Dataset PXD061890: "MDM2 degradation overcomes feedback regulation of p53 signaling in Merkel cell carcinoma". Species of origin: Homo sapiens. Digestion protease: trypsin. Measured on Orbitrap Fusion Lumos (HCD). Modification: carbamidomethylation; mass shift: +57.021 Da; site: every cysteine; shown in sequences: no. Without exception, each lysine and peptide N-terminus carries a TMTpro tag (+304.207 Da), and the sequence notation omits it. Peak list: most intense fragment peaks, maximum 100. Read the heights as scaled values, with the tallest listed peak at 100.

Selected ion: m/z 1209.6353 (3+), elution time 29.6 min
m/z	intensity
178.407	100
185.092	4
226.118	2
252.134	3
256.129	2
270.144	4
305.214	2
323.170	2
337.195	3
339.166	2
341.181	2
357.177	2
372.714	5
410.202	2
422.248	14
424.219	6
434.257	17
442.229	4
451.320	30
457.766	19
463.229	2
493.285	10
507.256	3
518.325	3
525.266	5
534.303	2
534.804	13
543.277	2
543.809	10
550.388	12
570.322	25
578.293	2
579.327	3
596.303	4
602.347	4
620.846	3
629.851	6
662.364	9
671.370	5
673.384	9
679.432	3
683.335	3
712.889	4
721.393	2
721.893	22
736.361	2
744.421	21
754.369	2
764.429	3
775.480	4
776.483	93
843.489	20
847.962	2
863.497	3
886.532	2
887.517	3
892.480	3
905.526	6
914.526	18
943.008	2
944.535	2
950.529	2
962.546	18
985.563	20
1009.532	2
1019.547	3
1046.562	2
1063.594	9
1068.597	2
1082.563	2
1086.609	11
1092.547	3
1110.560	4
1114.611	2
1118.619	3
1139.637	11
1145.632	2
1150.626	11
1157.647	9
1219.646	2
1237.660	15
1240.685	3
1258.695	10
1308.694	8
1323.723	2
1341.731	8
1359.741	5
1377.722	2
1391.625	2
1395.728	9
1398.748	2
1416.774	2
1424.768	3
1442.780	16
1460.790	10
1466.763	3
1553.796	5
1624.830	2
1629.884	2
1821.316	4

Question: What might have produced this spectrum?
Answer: {"EPAAAVAATATTTPATATTASASASSTGEPEVK": "high, 99%"}

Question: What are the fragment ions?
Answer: int(TPA-H2O) at 252.13 | int(TPA) at 270.14 | cleaved tag at 305.21 | int(PATA) at 341.18 | b1 at 434.26 | int(PATAT) at 442.23 | y1 at 451.32 | int(PATATT) at 543.28 | y2 at 550.39 | b3 at 602.35 | b4 at 673.38 | y3 at 679.43 | b5 at 744.42 | y4 at 776.48 | b6 at 843.49 | a7 at 886.53 | y5-H2O at 887.52 | y5 at 905.53 | b7 at 914.53 | y6-H2O at 944.54 | y6 at 962.55 | b8 at 985.56 | y7-NH3 at 1046.56 | y7 at 1063.59 | b9-H2O at 1068.60 | b9 at 1086.61 | b10-H2O at 1139.64 | y8 at 1150.63 | b10 at 1157.65 | y9-H2O at 1219.65 | y9 at 1237.66 | b11-H2O at 1240.69 | b11 at 1258.70 | y10 at 1308.69 | b12-H2O at 1341.73 | b12 at 1359.74 | y11-H2O at 1377.72 | y11 at 1395.73 | b13-H2O at 1442.78 | b13 at 1460.79 | y12 at 1466.76 | y13 at 1553.80 | y14 at 1624.83